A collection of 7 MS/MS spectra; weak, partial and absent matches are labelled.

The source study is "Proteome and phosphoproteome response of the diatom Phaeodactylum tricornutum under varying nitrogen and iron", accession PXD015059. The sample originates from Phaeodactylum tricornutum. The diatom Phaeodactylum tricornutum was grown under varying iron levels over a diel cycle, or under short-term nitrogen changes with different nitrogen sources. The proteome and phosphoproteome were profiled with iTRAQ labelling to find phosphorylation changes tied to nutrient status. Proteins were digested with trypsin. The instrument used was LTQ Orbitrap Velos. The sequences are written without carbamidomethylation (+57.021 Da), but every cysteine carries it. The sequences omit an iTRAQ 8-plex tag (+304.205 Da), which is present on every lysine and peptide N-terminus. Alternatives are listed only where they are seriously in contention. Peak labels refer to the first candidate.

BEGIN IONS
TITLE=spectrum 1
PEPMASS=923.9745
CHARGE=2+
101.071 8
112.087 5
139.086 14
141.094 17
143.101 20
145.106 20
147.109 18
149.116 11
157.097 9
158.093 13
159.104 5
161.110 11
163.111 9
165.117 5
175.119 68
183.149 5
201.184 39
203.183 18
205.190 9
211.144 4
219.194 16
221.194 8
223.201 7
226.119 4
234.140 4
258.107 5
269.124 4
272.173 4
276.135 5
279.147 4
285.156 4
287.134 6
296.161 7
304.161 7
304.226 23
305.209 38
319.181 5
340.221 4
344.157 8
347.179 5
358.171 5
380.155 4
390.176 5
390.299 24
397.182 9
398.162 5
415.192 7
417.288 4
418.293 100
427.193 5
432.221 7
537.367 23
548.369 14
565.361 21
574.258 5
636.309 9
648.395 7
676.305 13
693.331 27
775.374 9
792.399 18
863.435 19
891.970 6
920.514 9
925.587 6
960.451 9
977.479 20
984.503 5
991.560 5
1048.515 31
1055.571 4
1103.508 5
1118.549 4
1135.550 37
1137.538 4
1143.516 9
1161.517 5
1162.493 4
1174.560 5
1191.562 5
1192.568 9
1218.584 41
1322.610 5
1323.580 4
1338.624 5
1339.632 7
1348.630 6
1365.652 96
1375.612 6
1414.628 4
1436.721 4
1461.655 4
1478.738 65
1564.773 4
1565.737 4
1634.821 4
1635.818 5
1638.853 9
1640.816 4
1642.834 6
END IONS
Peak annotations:
b1: 418.293
y13-CH4SO: 1365.652
y1: 175.119
y12-CH4SO: 1218.584
y11: 1135.550
y10: 1048.515
y6: 693.331
a1: 390.299
a2: 537.367
b2: 565.361
y9: 977.479
y8: 863.435
y7: 792.399
y1-NH3: 158.093
y6-NH3: 676.305
y9-NH3: 960.451
b6-CH4SO: 920.514
y7-NH3: 775.374
y5: 636.309
int(SANA): 344.157
imm. Q: 101.071
y3-NH3: 415.192
y2: 304.161
y3: 432.221
p-CH4SO^2: 891.970
y2-NH3: 287.134
imm. R-NH3: 112.087
int(GGFQ): 390.176
b6: 984.503
int(NAV): 285.156
Candidate: IFM(+15.99)SANAVGGFQQ(+0.98)R
Chance of being right: 0.99
Formula: C74[13C]7H127N22[15N]O24S; Explained intensity: 51%; Cleavages seen: 12 of 13; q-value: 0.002; Protein match: Elongation factor 1-gamma (PHATRDRAFT_26176, B7FUD3); Taxon: Phaeodactylum tricornutum; Neutral mass: 1845.934 Da

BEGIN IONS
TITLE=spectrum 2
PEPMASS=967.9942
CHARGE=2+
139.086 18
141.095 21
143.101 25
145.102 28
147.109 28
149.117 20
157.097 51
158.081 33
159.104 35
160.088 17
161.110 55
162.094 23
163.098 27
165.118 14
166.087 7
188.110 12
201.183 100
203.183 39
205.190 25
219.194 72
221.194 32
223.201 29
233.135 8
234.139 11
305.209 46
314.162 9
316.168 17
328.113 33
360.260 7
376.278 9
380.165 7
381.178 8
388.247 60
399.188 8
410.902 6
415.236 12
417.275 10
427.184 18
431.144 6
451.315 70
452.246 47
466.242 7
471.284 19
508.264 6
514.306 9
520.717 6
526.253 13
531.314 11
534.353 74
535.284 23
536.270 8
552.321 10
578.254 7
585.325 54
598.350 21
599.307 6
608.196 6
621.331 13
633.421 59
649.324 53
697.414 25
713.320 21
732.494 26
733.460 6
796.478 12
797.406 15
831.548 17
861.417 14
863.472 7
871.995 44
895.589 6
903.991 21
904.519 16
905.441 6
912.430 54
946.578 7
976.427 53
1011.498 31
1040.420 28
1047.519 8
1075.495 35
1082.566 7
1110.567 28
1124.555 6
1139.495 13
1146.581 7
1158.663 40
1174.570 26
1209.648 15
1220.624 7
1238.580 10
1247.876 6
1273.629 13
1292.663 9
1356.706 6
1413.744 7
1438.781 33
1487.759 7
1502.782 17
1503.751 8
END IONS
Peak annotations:
y2-CH4SO: 534.353
y1: 451.315
y3-CH4SO: 633.421
tag ion: 305.209
y8-CH4SO: 1158.663
b6: 1040.420
y3: 697.414
b3: 713.320
y2: 598.350
y5-CH4SO: 831.548
b7: 1139.495
y4: 796.478
b8: 1238.580
y6-CH4SO: 946.578
Candidate: M(+31.99)MNPDDVVVM(+15.99)K
Chance of being right: 0.20
Close rivals: MM(+31.99)NPDDVVVM(+15.99)K [0.15]
Neutral mass: 1933.974 Da

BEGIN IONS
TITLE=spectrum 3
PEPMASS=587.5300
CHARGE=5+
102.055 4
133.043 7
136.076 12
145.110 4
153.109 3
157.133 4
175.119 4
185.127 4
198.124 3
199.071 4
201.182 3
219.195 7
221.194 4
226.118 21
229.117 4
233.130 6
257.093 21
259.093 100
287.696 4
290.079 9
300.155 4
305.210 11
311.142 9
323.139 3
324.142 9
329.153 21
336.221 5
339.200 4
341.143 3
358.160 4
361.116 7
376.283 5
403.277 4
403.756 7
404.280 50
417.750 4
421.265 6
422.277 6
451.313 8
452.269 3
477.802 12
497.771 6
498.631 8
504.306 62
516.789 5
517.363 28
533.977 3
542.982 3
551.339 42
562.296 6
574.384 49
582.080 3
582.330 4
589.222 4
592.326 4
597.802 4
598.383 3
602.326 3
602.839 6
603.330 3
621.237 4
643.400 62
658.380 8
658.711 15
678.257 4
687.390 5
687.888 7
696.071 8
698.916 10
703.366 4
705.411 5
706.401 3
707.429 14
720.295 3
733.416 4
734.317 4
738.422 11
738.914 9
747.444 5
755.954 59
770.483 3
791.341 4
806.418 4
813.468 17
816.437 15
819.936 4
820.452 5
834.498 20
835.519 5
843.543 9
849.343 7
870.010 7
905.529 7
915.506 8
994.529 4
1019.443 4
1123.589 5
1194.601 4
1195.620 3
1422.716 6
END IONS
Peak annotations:
y10^3: 504.306
y8^2: 643.400
y10^2: 755.954
b1: 404.280
b3: 574.384
y6^2: 551.339
b2: 517.363
int(PQ): 226.118
b5: 834.498
y11^2: 813.468
y9^2: 707.429
y5^2: 477.802
imm. Y: 136.076
tag ion: 305.210
y9-NH3^2: 698.916
int(CE): 290.079
y12^2: 870.010
imm. C(cam): 133.043
y13^2: 905.529
int(CEA): 361.116
b10: 1422.716
y4^2: 421.265
a1: 376.283
b7: 1123.589
y10-NH3^2: 747.444
imm. E: 102.055
int(LD): 229.117
int(PYCEA): 621.237
b8: 1194.601
b6: 994.529
y1: 175.119
int(AL): 185.127
int(PYCEAL): 734.317
int(PQL): 339.200
int(ALD): 300.155
int(AL-CO): 157.133
int(PQ-CO): 198.124
y3: 770.483
int(DPQ): 341.143
Candidate: VLGPYCEALDPQLAFIAYKR selected as M+1
Chance of being right: 0.99
Formula: C122[13C]14H214N32[15N]2O35S; Explained intensity: 56%; Cleavages seen: 16 of 19; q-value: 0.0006; Protein match: Clathrin heavy chain (CHC, B7G4Y3); Taxon: Phaeodactylum tricornutum; Neutral mass: 2932.614 Da (M+1 peak)

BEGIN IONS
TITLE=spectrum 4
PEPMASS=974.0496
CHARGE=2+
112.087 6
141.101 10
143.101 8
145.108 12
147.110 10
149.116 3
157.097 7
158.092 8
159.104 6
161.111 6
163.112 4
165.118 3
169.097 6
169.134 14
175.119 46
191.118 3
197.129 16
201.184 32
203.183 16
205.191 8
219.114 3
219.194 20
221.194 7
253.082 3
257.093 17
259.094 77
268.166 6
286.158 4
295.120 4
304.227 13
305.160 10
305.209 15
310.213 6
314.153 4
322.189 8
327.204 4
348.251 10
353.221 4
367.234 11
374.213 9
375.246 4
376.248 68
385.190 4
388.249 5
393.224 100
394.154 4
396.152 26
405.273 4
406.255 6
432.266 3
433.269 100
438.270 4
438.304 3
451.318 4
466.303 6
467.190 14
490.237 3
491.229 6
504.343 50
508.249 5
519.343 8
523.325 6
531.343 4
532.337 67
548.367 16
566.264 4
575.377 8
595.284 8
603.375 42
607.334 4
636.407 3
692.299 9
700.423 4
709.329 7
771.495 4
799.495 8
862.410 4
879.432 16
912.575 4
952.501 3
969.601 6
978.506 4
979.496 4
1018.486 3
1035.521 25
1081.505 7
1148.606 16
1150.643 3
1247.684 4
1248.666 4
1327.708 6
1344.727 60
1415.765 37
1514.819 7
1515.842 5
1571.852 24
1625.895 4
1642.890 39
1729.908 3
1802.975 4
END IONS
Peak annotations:
b2: 433.269
y3: 393.224
b1: 376.248
b3: 532.337
y13: 1344.727
a3: 504.343
y1: 175.119
b4: 603.375
y14: 1415.765
y10: 1035.521
y16: 1571.852
y8: 879.432
int(PV): 197.129
y11: 1148.606
int(PV-CO): 169.134
int(VAPV): 367.234
a1: 348.251
int(AP-CO): 141.101
y2-NH3: 305.160
y6-NH3: 692.299
y2: 322.189
y5: 595.284
y1-NH3: 158.092
b6: 799.495
a4: 575.377
y6: 709.329
y15: 1514.819
int(GV): 157.097
y4-NH3: 491.229
b8: 969.601
y13-NH3: 1327.708
int(PVL): 310.213
int(PVLGVG): 523.325
int(VAP): 268.166
imm. R-NH3: 112.087
int(AP): 169.097
int(PVLGV): 466.303
y4: 508.249
b15: 1625.895
y12: 1247.684
y8-NH3: 862.410
b5: 700.423
y9: 978.506
b7: 912.575
int(LGVG): 327.204
a2: 405.273
int(AF-CO): 191.118
int(AF): 219.114
y4-H2O: 490.237
y10-NH3: 1018.486
Candidate: AGVAPVLGVGINSDAFR
Chance of being right: 0.99
Formula: C80[13C]7H143N24[15N]O25; Explained intensity: 65%; Cleavages seen: 15 of 16; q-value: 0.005; Protein match: Gfo/Idh/MocA-like oxidoreductase N-terminal domain-containing protein (PHATRDRAFT_49287, B7GA38); Taxon: Phaeodactylum tricornutum; Neutral mass: 1946.085 Da

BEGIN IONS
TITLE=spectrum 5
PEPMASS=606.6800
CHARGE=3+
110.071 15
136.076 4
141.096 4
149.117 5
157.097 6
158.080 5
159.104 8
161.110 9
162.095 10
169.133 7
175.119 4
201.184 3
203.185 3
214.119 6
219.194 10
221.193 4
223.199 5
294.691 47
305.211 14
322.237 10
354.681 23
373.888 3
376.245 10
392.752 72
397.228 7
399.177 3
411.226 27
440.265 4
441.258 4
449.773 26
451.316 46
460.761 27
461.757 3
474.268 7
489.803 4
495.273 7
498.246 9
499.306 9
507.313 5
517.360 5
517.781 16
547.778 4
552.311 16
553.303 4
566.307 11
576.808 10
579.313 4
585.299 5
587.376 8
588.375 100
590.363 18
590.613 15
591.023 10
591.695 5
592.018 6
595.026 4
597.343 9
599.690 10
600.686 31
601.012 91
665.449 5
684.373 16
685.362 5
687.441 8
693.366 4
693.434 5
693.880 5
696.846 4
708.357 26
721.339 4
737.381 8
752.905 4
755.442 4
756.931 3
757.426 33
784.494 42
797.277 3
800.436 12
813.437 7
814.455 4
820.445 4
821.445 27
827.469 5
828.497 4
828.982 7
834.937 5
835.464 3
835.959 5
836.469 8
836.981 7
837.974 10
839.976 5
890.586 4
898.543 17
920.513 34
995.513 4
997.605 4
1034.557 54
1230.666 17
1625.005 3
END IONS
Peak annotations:
y2: 588.375
p-NH3^3: 601.012
y4^2: 392.752
b6: 1034.557
y2^2: 294.691
y1: 451.316
y4: 784.494
b5: 920.513
p-H2O^3: 600.686
b4: 821.445
y5^2: 449.773
b3: 708.357
y5: 898.543
b8: 1230.666
b9^2: 684.373
imm. H: 110.071
tag ion: 305.211
b1: 376.245
y6^2: 499.306
y3: 687.441
int(VN): 214.119
y6: 997.605
y5-NH3^2: 441.258
Candidate: ANW(+31.99)IVNPVHK
Chance of being right: 0.90
Formula: C69[13C]14H132N22[15N]2O21; Explained intensity: 55%; Cleavages seen: 8 of 9; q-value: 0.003; Protein match: Ribosomal protein L15 (PHATR_25714, B5Y502); Taxon: Phaeodactylum tricornutum; Neutral mass: 1817.018 Da

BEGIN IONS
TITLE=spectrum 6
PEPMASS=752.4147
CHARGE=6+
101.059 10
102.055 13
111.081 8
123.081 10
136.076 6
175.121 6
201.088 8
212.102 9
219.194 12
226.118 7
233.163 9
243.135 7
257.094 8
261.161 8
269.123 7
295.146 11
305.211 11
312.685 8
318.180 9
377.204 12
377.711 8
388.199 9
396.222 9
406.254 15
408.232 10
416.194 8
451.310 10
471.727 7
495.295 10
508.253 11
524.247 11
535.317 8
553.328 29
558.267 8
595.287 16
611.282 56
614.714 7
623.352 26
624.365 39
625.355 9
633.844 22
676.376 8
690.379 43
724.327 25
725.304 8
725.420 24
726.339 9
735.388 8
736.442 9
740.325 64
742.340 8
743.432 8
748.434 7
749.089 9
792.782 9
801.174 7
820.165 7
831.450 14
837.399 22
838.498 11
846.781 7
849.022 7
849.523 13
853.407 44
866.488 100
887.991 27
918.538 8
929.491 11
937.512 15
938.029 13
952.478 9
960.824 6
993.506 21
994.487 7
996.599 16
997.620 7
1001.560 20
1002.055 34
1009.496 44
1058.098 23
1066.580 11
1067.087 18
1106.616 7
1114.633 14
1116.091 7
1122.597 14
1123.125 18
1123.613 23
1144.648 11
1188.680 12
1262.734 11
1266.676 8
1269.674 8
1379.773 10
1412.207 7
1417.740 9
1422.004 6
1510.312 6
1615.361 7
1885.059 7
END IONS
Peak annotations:
b5: 866.488
y6: 740.325
y5: 611.282
y9: 1009.496
y7: 853.407
b3: 624.365
b13^2: 1002.055
b2: 553.328
b14^2 M+1: 1067.087
b15^2: 1123.125
b1: 406.254
b15-NH3^2: 1114.633
y10: 1122.597
imm. E: 102.055
b14^2: 1066.580
tag ion: 305.211
a5: 838.498
y4: 524.247
int(PAGGLV): 495.295
int(FIG): 318.180
int(PAGGL): 396.222
y8: 952.478
int(PNGF): 416.194
b2-H2O: 535.317
b4-H2O: 735.388
y11: 1269.674
int(PNGFAA): 558.267
int(PNG): 269.123
int(PAG): 226.118
y1: 175.121
Candidate: TFAEIPNGFAAFKEIPAGGLVQLLFFIGVLESSVM(+31.99)R
Chance of being right: 0.40
Neutral mass: 4508.445 Da

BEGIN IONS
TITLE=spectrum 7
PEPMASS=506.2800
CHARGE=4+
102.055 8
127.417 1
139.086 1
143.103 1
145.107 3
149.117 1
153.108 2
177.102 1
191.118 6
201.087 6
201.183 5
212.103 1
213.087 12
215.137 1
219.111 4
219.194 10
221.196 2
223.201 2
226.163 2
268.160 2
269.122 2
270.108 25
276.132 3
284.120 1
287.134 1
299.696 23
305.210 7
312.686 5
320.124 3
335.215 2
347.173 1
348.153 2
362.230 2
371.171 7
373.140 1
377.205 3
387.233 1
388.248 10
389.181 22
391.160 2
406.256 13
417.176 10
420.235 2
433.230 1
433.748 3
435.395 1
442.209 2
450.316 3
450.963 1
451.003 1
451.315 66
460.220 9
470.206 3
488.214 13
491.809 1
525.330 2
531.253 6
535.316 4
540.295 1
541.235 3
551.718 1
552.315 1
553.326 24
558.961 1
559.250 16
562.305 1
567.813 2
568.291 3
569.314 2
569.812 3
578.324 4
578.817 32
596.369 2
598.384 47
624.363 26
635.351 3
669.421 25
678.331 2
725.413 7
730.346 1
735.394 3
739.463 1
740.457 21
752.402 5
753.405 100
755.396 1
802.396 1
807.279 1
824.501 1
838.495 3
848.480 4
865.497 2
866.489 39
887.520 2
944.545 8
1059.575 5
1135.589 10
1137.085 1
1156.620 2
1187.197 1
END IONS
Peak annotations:
b4: 753.405
y1: 451.315
y2: 598.384
b5: 866.489
y8^2: 578.817
b3: 624.363
y3: 669.421
int(PN(+0.98)G): 270.108
b2: 553.326
y2^2: 299.696
y4: 740.457
int(PN(+0.98)GFAA): 559.250
b1: 406.256
int(PN(+0.98)GFA): 488.214
int(PN(+0.98)): 213.087
b8: 1135.589
int(PN(+0.98)GF): 417.176
imm. E: 102.055
y6: 944.545
a4: 725.413
tag ion: 305.210
int(AE): 201.087
int(FA-CO): 191.118
y7: 1059.575
b5-H2O: 848.480
int(FA): 219.111
b2-H2O: 535.316
int(GFA): 276.132
a5: 838.495
y9^2: 635.351
y11^2: 735.394
int(N(+0.98)GF): 320.124
a3: 596.369
y1^2: 226.163
int(N(+0.98)GFA): 391.160
a2: 525.330
int(FAE): 348.153
y8: 1156.620
y5: 887.520
y3^2: 335.215
Candidate: TFAEIPN(+0.98)GFAAFK
Chance of being right: 0.98
Formula: C82[13C]14H144N20[15N]2O25; Explained intensity: 78%; Cleavages seen: 12 of 12; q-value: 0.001; Neutral mass: 2021.091 Da